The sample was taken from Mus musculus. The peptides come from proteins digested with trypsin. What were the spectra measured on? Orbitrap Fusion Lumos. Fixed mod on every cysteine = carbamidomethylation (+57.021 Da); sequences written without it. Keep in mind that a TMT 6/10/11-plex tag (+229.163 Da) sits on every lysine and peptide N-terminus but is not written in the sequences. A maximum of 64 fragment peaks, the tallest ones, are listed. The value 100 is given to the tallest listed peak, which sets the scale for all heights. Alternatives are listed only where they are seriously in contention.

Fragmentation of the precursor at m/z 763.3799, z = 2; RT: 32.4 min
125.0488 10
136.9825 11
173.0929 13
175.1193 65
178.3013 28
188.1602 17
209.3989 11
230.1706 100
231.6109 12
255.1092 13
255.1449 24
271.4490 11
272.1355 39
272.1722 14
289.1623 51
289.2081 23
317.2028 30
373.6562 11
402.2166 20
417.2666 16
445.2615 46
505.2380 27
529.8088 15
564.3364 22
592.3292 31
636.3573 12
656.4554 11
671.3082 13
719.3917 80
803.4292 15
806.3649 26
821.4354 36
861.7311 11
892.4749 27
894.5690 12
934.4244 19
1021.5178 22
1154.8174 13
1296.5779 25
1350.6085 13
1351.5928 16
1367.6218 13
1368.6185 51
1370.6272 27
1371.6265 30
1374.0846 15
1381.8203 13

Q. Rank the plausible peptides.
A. SQFQTAESENR [very strong]

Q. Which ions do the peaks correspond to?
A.
173.0929,internal TA
175.1193,y1
230.1706,whole tag
272.1355,y2-NH3
289.1623,y2
289.2081,a1
317.2028,b1
417.2666,a2
445.2615,b2
505.2380,y4
564.3364,a3
592.3292,b3
803.4292,b5-H2O
806.3649,y7
821.4354,b5
892.4749,b6
934.4244,y8
1021.5178,b7

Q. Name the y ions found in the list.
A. y1, y2, y4, y7 and y8.